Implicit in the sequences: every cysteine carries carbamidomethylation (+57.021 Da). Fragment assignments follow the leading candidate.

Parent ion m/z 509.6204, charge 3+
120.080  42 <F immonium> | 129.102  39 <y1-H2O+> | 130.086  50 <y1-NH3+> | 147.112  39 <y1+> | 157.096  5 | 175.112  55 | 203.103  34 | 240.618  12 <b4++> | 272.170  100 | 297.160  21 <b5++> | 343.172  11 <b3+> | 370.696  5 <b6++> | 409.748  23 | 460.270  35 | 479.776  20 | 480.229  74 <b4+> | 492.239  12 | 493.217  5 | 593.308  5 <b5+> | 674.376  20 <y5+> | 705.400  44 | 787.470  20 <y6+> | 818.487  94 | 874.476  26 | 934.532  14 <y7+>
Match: RADHIFIEELRK (0.99)
Elemental formula: C68H111N21O19
Error: +1.9 ppm
Matched intensity: 44%
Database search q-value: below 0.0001
Residues the ladder does not order: R1-D3, E8-R11

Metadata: Sampled organism(s): Pseudomonas putida KT2440. Digested with trypsin. Analysis was carried out on LTQ Orbitrap XL.